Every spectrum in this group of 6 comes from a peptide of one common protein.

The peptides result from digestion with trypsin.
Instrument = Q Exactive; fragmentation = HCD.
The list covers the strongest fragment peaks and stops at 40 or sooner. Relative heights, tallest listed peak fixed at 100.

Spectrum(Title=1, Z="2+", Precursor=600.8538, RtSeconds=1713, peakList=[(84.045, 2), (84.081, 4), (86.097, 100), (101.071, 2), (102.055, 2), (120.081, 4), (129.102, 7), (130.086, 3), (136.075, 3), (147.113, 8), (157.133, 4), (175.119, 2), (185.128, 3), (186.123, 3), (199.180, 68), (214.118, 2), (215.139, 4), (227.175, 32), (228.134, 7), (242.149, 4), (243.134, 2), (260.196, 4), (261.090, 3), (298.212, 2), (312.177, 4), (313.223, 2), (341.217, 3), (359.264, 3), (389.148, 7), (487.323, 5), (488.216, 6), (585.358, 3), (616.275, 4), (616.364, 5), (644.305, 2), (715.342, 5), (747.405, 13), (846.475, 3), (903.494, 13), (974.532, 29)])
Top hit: LLAGVMEQVIK (almost certain, 99%)
Fragment annotation:
* 147.113 = y1+
* 260.196 = y2+
* 359.264 = y3+
* 487.323 = y4+
* 616.364 = y5+
* 747.405 = y6+
* 846.475 = y7+
* 903.494 = y8+
* 974.532 = y9+
* 227.175 = b2+
* 298.212 = b3+
* 129.102 = y1-H2O+
* 130.086 = y1-NH3+
* 199.180 = a2+
* 157.133 = int LA-CO
* 185.128 = int LA
* 228.134 = int QV
* 242.149 = int LAG
* 261.090 = int ME
* 341.217 = int QVI
* 389.148 = int MEQ
* 488.216 = int VMEQ
* 84.045 = imm. E-H2O
* 84.081 = imm. K-NH3
* 86.097 = imm. L/I
* 101.071 = imm. Q
* 102.055 = imm. E

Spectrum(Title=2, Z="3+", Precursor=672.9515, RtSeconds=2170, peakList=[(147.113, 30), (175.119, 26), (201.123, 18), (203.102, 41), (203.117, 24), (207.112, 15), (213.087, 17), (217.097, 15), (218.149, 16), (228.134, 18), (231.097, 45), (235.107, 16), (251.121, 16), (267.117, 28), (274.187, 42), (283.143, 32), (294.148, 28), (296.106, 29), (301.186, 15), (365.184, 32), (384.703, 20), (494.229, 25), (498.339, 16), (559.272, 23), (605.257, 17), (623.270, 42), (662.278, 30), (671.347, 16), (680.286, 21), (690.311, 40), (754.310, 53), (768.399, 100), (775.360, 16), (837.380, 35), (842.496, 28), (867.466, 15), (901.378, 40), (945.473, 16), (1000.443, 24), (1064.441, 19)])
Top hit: TEATGYGLC[+57.0215]YFMEEAM[+15.9949]K (almost certain, 99%)
Fragment annotation:
* 147.113 = y1+
* 294.148 = y2+
* 365.184 = y3+
* 494.229 = y4+
* 754.310 = y6+
* 901.378 = y7+
* 1064.441 = y8+
* 231.097 = b2+
* 623.270 = b6+
* 680.286 = b7+
* 301.186 = y3-CH4SO+
* 559.272 = y5-CH4SO+
* 690.311 = y6-CH4SO+
* 837.380 = y7-CH4SO+
* 1000.443 = y8-CH4SO+
* 213.087 = b2-H2O+
* 605.257 = b6-H2O+
* 662.278 = b7-H2O+
* 775.360 = b8-H2O+
* 203.102 = a2+

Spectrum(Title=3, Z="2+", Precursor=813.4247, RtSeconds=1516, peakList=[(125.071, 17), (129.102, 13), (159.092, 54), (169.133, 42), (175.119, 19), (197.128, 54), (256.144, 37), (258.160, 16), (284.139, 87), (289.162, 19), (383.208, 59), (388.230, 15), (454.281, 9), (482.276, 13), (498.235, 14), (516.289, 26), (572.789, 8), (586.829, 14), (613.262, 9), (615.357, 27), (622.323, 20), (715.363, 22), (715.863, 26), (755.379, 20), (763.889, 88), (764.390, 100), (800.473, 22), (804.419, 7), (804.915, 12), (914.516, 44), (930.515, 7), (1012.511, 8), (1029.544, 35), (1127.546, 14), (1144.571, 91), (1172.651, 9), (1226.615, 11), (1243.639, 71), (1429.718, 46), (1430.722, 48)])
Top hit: VPWVDDNGKVQVNR (almost certain, 99%)
Fragment annotation:
* 175.119 = y1+
* 289.162 = y2+
* 388.230 = y3+
* 516.289 = y4+
* 615.357 = y5+
* 800.473 = y7+
* 914.516 = y8+
* 1029.544 = y9+
* 1144.571 = y10+
* 572.789 = y10++
* 1243.639 = y11+
* 622.323 = y11++
* 1429.718 = y12+
* 715.363 = y12++
* 763.889 = y13++
* 197.128 = b2+
* 383.208 = b3+
* 482.276 = b4+
* 1012.511 = y9-NH3+
* 1127.546 = y10-NH3+
* 1226.615 = y11-NH3+
* 755.379 = y13-NH3++
* 169.133 = a2+
* 454.281 = a4+
* 804.419 = precursor-H2O++
* 804.915 = precursor-NH3++
* 256.144 = int PW-CO
* 284.139 = int PW
* 498.235 = int PWVD
* 613.262 = int PWVDD
* 159.092 = imm. W
* 715.863 = y12++ 13C
* 764.390 = y13++ 13C
* 1430.722 = y12+ 13C

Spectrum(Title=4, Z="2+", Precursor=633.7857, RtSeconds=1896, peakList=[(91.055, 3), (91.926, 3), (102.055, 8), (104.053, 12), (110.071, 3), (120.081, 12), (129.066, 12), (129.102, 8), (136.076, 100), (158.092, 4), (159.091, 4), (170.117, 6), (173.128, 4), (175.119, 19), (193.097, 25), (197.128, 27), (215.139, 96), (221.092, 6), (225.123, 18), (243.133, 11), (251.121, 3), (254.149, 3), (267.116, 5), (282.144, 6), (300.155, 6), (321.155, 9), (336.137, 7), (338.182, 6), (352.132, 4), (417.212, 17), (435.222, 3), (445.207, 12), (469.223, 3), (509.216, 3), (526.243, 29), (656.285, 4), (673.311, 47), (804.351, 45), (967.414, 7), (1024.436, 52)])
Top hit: EIGYMFGMYR (almost certain, 99%)
Fragment annotation:
* 175.119 = y1+
* 338.182 = y2+
* 469.223 = y3+
* 526.243 = y4+
* 673.311 = y5+
* 804.351 = y6+
* 967.414 = y7+
* 1024.436 = y8+
* 243.133 = b2+
* 300.155 = b3+
* 158.092 = y1-NH3+
* 321.155 = y2-NH3+
* 509.216 = y4-NH3+
* 656.285 = y5-NH3+
* 225.123 = b2-H2O+
* 282.144 = b3-H2O+
* 445.207 = b4-H2O+
* 102.055 = a1+
* 215.139 = a2+
* 193.097 = int GY-CO
* 221.092 = int GY
* 336.137 = int MFG
* 352.132 = int GYM
* 104.053 = imm. M
* 120.081 = imm. F
* 136.076 = imm. Y

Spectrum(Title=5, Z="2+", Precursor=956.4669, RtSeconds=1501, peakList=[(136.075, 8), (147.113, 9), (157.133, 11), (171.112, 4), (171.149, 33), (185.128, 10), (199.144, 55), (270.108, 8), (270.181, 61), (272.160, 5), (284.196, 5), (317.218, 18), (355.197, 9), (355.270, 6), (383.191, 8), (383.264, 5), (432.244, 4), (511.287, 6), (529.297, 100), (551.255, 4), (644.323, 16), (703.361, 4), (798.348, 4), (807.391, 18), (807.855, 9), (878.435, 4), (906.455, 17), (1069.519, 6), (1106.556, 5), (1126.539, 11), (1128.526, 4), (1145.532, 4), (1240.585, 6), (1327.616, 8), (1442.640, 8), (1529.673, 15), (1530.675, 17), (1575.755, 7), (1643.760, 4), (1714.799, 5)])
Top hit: VVALSDSNGYVYDPDGIK (almost certain, 99%)
Fragment annotation:
* 147.113 = y1+
* 317.218 = y3+
* 432.244 = y4+
* 529.297 = y5+
* 644.323 = y6+
* 807.391 = y7+
* 906.455 = y8+
* 1069.519 = y9+
* 1126.539 = y10+
* 1240.585 = y11+
* 1327.616 = y12+
* 1442.640 = y13+
* 1529.673 = y14+
* 199.144 = b2+
* 270.181 = b3+
* 383.264 = b4+
* 511.287 = y5-H2O+
* 171.149 = a2+
* 355.270 = a4+
* 157.133 = int AL-CO
* 171.112 = int VA
* 185.128 = int AL
* 270.108 = int PDG
* 272.160 = int ALS
* 284.196 = int VAL
* 383.191 = int PDGI
* 136.075 = imm. Y
* 1530.675 = y14+ 13C

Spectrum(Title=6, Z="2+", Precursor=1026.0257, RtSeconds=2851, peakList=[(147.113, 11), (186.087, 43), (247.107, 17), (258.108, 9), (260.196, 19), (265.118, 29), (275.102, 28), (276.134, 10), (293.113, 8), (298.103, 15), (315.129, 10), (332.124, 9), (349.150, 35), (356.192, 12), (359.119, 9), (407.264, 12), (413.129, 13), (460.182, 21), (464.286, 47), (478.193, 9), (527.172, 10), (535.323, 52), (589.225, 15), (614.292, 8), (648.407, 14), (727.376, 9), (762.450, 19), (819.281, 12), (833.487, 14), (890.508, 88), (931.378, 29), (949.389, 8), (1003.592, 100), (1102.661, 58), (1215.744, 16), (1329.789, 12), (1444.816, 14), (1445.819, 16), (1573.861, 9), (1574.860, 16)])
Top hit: EYGQEDNLVLGANIAGFLK (almost certain, 99%)
Fragment annotation:
* 147.113 = y1+
* 260.196 = y2+
* 407.264 = y3+
* 464.286 = y4+
* 535.323 = y5+
* 648.407 = y6+
* 762.450 = y7+
* 833.487 = y8+
* 890.508 = y9+
* 1003.592 = y10+
* 1102.661 = y11+
* 1215.744 = y12+
* 1329.789 = y13+
* 1444.816 = y14+
* 1573.861 = y15+
* 293.113 = b2+
* 478.193 = b4+
* 949.389 = b8+
* 275.102 = b2-H2O+
* 332.124 = b3-H2O+
* 460.182 = b4-H2O+
* 589.225 = b5-H2O+
* 819.281 = b7-NH3+
* 931.378 = b8-H2O+
* 265.118 = a2+
* 186.087 = int GQ
* 258.108 = int QE
* 276.134 = int AGF
* 315.129 = int GQE
* 349.150 = int YGQ
* 356.192 = int LGAN
* 359.119 = int EDN
* 1445.819 = y14+ 13C
* 1574.860 = y15+ 13C

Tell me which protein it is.
Glutamate dehydrogenase (Cthe_0374, A3DCD3, Acetivibrio thermocellus).

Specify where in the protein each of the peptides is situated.
LLAGVMEQVIK (3-13), VPWVDDNGKVQVNR (62-75), EIGYMFGMYR (172-181), TEATGYGLCYFMEEAMK (205-221), VVALSDSNGYVYDPDGIK (256-273), EYGQEDNLVLGANIAGFLK (416-434).

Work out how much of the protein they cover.
89 out of 444 residues (20%).